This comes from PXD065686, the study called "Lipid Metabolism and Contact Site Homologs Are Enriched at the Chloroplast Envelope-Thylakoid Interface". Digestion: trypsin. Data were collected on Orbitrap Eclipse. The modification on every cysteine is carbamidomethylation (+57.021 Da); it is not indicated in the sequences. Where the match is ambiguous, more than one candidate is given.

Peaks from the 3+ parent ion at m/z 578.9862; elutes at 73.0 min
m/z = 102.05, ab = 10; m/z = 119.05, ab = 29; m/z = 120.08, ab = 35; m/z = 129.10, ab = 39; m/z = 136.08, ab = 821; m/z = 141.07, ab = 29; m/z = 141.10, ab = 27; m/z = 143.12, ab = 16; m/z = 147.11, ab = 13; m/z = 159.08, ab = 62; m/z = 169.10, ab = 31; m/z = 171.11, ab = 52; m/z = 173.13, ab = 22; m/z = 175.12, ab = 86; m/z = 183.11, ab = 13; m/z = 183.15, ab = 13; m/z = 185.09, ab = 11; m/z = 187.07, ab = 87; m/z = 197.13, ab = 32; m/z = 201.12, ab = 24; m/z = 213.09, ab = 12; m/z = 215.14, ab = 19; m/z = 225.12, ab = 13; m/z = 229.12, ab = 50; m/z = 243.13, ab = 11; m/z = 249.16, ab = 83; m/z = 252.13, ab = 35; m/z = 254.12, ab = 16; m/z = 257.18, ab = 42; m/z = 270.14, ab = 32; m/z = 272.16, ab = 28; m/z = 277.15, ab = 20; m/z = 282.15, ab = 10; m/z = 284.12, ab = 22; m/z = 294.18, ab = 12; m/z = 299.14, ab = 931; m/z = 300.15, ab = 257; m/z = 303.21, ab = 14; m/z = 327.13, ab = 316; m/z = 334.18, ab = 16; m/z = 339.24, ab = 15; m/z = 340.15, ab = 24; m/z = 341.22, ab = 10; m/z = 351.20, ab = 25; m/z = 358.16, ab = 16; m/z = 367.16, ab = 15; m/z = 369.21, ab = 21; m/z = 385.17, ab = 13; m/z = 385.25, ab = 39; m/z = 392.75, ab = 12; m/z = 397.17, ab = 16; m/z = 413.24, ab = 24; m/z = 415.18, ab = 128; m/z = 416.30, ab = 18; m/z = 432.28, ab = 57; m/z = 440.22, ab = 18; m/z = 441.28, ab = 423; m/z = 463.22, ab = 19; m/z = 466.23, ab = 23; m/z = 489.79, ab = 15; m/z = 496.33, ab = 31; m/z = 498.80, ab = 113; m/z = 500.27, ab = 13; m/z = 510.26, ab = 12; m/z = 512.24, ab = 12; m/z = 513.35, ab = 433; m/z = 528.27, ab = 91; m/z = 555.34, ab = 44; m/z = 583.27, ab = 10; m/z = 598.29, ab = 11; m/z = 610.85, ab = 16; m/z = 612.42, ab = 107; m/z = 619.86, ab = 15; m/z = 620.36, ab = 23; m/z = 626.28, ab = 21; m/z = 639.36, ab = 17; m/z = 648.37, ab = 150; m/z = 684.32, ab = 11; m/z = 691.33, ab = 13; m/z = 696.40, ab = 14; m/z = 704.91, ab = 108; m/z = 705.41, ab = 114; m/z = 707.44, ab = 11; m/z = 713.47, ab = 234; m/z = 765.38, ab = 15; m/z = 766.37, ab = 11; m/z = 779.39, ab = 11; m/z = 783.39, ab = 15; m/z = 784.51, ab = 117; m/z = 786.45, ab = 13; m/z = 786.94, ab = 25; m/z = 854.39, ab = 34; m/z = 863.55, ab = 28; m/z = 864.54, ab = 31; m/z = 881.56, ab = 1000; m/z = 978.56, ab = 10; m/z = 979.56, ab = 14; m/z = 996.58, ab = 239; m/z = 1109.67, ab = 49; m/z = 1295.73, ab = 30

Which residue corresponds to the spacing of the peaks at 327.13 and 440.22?
Peak-to-peak difference 113.09; matches leucine or isoleucine (L/I), residue mass 113.08.

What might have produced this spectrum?
YYIGEIDPATVPLKR (0.99)

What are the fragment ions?
immonium E = 102.05 | immonium Y = 136.08 | internal PA-CO = 141.10 | internal IG-CO = 143.12 | internal GE-CO = 159.08 | internal PA = 169.10 | internal IG = 171.11 | internal TV-CO = 173.13 | y1+ = 175.12 | internal TV-H2O = 183.11 | internal DP-CO = 185.09 | internal GE = 187.07 | internal VP = 197.13 | internal TV = 201.12 | internal DP = 213.09 | internal EI-CO = 215.14 | internal EI-H2O = 225.12 | internal ID = 229.12 | internal EI = 243.13 | internal YI-CO = 249.16 | internal PAT-H2O = 252.13 | y4++ = 257.18 | internal PAT = 270.14 | internal ATV = 272.16 | internal YI = 277.15 | internal DPA = 284.12 | a2+ = 299.14 | y2+ = 303.21 | b2+ = 327.13 | internal YIG = 334.18 | internal PLK = 339.24 | internal EID-H2O = 340.15 | internal EID = 358.16 | internal PATV = 369.21 | internal DPAT = 385.17 | y7++ = 392.75 | internal IGEI = 413.24 | internal GEID = 415.18 | y3+ = 416.30 | y8-H2O++ = 432.28 | b3+ = 440.22 | y8++ = 441.28 | internal YIGE = 463.22 | y9-H2O++ = 489.79 | y4-NH3+ = 496.33 | y9++ = 498.80 | y4+ = 513.35 | y10++ = 555.34 | a5+ = 598.29 | y11-H2O++ = 610.85 | y5+ = 612.42 | y11++ = 619.86 | b5+ = 626.28 | y12-H2O++ = 639.36 | y12++ = 648.37 | y13-NH3++ = 696.40 | y13++ = 704.91 | y13++ isotope = 705.41 | y6+ = 713.47 | y7+ = 784.51 | b7+ = 854.39 | y8-H2O+ = 863.55 | y8+ = 881.56 | y9-NH3+ = 979.56 | y9+ = 996.58 | y10+ = 1109.67 | y12+ = 1295.73